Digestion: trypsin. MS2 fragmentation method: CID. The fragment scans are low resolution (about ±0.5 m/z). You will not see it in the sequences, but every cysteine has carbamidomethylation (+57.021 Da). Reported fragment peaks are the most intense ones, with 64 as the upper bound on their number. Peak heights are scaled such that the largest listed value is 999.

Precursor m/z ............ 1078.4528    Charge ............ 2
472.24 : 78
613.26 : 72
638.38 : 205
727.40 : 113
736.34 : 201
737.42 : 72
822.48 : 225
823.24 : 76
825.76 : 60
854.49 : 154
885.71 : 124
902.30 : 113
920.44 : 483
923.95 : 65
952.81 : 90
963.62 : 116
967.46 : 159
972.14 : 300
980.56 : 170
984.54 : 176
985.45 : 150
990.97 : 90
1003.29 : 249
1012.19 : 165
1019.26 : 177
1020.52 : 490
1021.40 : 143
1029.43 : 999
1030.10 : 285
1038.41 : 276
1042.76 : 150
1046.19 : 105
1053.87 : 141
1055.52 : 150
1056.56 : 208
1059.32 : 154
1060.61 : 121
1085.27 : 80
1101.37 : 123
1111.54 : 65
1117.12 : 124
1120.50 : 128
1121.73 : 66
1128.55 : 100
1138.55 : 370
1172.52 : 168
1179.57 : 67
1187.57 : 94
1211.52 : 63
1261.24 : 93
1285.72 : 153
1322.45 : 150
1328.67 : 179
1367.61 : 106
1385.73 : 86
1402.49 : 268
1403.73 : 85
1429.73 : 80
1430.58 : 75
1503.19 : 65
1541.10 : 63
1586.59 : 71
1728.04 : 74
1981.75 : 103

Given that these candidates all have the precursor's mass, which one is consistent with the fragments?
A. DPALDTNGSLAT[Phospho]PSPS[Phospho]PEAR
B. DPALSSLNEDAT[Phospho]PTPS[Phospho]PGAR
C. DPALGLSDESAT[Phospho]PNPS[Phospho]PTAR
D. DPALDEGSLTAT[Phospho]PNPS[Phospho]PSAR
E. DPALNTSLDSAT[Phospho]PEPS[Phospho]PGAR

Option A. Matched b and y ion counts: 16 for A, 5 for B, 6 for C, 4 for D and 5 for E.

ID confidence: highly likely, 90%
Marked peaks: 1029.43 [prec-H3PO4++], 1020.52 [y19++], 920.44 [y8+], 1138.55 [b12-H3PO4+], 972.14 [y19-H3PO4++], 822.48 [y8-H3PO4+], 638.38 [y6-H3PO4+], 736.34 [y6+], 984.54 [b10+], 1172.52 [y10+], 1012.19 [y19-H2O++], 967.46 [b10-NH3+], 854.49 [b9-NH3+], 1285.72 [y11+], 1055.52 [b11+], 1101.37 [y9+], 963.62 [y18-H2O++], 727.40 [b7+], 1981.75 [b19+], 1187.57 [y11-H3PO4+], 1429.73 [y13+], 472.24 [y4+], 1430.58 [y13+ iso1], 737.42 [y6+ iso1], 613.26 [b6+], 1586.59 [b16-H3PO4+]